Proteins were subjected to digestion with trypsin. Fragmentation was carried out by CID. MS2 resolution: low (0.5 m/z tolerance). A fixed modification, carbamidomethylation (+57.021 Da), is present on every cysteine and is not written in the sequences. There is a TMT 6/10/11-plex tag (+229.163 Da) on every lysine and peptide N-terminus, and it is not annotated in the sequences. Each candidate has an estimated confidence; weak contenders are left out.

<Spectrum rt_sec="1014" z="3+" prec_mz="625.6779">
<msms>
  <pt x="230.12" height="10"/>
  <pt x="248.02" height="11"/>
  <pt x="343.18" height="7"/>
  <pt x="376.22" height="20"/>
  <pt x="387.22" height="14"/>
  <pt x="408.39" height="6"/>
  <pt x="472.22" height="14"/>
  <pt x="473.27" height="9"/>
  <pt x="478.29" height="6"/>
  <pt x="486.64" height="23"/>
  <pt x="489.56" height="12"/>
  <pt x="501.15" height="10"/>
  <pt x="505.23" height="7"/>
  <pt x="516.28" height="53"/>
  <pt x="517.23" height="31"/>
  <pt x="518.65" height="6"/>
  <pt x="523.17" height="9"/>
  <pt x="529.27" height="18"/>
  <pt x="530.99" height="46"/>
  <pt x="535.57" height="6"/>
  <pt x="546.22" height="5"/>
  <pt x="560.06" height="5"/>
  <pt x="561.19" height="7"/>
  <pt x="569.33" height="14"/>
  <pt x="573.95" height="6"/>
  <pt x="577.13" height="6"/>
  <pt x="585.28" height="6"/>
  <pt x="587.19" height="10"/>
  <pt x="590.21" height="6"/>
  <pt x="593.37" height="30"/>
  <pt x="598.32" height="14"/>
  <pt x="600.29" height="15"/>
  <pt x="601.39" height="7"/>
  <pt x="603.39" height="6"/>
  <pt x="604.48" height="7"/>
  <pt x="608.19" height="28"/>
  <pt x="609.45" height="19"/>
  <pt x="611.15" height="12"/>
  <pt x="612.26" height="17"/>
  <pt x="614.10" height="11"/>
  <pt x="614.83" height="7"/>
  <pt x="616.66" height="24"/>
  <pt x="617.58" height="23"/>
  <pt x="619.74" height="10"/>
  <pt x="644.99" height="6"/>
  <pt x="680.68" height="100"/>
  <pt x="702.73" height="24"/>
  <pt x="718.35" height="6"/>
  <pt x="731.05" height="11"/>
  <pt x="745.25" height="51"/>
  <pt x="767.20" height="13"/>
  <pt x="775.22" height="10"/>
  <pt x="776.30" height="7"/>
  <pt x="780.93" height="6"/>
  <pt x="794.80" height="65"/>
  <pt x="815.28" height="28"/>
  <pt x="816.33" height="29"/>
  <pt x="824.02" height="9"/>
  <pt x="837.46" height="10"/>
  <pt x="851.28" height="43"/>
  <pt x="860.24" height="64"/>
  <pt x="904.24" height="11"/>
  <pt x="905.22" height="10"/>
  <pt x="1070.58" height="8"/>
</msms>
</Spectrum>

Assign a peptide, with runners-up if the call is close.
IEGVFERPSDEVIR
Confidence: 0.99

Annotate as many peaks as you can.
680.68 b10++, 794.80 b12++, 516.28 y4, 745.25 b11++, 530.99 b7++, 851.28 b13++, 815.28 y7, 702.73 y12++, 486.64 y8++, 529.27 b3, 387.22 y3, 472.22 b2, 767.20 y13++, 619.74 precursor-H2O+++, 343.18 b1, 408.39 y7++, 718.35 y6

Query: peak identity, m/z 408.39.
The peak at m/z 408.39 is y7++: the last 7 residues (PSDEVIR), charge 2+.

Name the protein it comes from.
Inositol-tetrakisphosphate 1-kinase (ITPK1, Q13572), residues 250 to 263.